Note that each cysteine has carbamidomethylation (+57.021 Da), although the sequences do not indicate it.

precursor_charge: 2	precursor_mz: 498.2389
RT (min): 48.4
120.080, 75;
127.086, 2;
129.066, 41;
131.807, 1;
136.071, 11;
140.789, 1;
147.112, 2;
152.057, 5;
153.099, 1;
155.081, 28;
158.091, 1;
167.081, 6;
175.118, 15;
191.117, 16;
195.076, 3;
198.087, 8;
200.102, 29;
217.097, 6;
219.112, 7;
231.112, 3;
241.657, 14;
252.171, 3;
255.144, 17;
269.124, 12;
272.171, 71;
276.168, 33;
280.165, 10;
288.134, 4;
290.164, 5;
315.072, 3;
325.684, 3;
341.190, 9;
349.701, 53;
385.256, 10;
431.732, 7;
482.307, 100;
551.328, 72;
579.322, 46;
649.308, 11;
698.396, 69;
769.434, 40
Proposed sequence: GAAFS(+79.97)PIPR
Certainty: very high, 99%
Modifications: phosphorylation on S5
Elemental formula: C42H67N12O14P
Calculated monoisotopic mass: 994.4637 Da
Precursor error: -0.5 ppm
Bonds covered: 7 of 8
Observed mass: 994.463 Da
Residues the ladder does not order: G1-A2
Fragment annotation:
120.080, 75 <immonium F>;
127.086, 2 <none>;
129.066, 41 <b2>;
131.807, 1 <none>;
136.071, 11 <none>;
140.789, 1 <none>;
147.112, 2 <none>;
152.057, 5 <none>;
153.099, 1 <none>;
155.081, 28 <none>;
158.091, 1 <y1-NH3>;
167.081, 6 <none>;
175.118, 15 <y1>;
191.117, 16 <internal AF-CO>;
195.076, 3 <none>;
198.087, 8 <none>;
200.102, 29 <b3>;
217.097, 6 <none>;
219.112, 7 <internal AF>;
231.112, 3 <none>;
241.657, 14 <y4²⁺>;
252.171, 3 <none>;
255.144, 17 <y2-NH3>;
269.124, 12 <none>;
272.171, 71 <y2>;
276.168, 33 <y5-H3PO4²⁺>;
280.165, 10 <none>;
288.134, 4 <none>;
290.164, 5 <none>;
315.072, 3 <internal FS(+79.97)>;
325.684, 3 <none>;
341.190, 9 <none>;
349.701, 53 <y6-H3PO4²⁺>;
385.256, 10 <y3>;
431.732, 7 <none>;
482.307, 100 <y4>;
551.328, 72 <y5-H3PO4>;
579.322, 46 <none>;
649.308, 11 <y5>;
698.396, 69 <y6-H3PO4>;
769.434, 40 <y7-H3PO4>

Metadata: Sample: Mus musculus. Conditions of this sample: strain: MMTV-PyMT tumour-derived cancer cells; material: cultured tumour epithelial cells; time: 2 days; extract: phosphopeptides (TiO2 enrichment). The digestion used trypsin. Acquisition was done on Q Exactive.